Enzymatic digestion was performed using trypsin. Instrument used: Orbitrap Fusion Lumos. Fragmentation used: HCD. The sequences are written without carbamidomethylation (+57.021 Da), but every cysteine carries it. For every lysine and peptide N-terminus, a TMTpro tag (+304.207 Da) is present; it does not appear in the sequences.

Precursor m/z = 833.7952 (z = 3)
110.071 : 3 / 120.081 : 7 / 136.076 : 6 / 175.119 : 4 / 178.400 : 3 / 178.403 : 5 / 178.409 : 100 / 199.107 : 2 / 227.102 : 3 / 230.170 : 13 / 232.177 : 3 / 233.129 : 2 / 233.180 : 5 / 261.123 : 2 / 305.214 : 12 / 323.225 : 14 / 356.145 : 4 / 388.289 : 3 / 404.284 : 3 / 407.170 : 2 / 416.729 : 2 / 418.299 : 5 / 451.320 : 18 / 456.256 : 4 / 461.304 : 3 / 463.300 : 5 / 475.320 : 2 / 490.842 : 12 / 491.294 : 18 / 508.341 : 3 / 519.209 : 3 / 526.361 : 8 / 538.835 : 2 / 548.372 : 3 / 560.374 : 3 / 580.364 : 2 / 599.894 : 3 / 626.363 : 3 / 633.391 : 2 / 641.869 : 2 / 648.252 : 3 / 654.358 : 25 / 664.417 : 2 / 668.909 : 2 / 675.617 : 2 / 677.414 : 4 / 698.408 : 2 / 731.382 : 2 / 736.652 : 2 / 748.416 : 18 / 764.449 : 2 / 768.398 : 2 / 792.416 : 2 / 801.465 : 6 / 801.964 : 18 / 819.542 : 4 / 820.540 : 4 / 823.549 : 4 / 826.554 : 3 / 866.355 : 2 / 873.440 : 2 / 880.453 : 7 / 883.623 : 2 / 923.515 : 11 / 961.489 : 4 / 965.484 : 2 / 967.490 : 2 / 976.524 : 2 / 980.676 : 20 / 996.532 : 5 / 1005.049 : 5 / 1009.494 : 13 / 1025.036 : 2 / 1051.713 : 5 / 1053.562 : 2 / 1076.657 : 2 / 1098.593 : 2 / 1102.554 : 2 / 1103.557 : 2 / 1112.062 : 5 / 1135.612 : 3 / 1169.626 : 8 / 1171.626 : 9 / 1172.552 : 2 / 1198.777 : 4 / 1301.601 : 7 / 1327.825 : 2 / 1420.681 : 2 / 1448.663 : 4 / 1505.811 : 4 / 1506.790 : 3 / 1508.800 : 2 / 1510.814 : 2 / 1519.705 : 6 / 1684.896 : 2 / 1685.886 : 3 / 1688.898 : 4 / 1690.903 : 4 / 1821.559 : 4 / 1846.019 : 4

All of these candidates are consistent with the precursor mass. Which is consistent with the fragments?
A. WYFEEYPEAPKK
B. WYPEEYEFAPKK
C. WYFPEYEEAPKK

B (WYPEEYEFAPKK).

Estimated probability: 99%
Fragment annotation: imm F at 120.081, imm Y at 136.076, tag ion at 305.214, internal PEE at 356.145, y1 at 451.320, a1 at 463.300, y3²⁺ at 490.842, b1 at 491.294, internal YPEE at 519.209, y4²⁺ at 526.361, y5²⁺ at 599.894, a2 at 626.363, internal PEEYE at 648.252, b2 at 654.358, y6²⁺ at 664.417, y8-H2O²⁺ at 801.465, b4 at 880.453, y2 at 883.623, y10²⁺ at 923.515, y3 at 980.676, y11-NH3²⁺ at 996.532, y11²⁺ at 1005.049, b5 at 1009.494, b11²⁺ at 1025.036, y4 at 1051.713, b6 at 1172.552, y5 at 1198.777, b7 at 1301.601, y6 at 1327.825, a8 at 1420.681, b8 at 1448.663, b9 at 1519.705, y10 at 1846.019